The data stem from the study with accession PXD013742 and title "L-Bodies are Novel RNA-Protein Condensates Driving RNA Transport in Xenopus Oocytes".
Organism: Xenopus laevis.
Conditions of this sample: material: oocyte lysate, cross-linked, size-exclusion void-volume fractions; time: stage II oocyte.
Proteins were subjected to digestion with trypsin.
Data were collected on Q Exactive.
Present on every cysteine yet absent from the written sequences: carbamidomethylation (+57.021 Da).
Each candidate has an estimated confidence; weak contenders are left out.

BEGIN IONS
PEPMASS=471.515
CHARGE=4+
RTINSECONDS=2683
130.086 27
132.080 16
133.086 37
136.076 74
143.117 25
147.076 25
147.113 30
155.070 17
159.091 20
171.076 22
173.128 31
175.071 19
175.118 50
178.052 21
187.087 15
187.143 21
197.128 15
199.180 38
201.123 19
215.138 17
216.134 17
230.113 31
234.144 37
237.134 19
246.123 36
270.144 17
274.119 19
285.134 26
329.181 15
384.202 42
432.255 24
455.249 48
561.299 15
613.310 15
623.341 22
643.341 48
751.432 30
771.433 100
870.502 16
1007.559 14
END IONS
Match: SSIITQVFHVPLEERK [90%]
Intensity explained: 30%; Backbone bonds with an ion: 7 of 15; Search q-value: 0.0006; Neutral mass: 1882.031 Da
Ions assigned:
y6: 771.43
internal VFH: 384.20
y1: 147.11
y1-NH3: 130.09
a2: 147.08
y3: 432.26
b2: 175.07
b3-H2O: 270.14
y7: 870.50
y4: 561.30
y5-NH3²⁺: 329.18
y8: 1007.56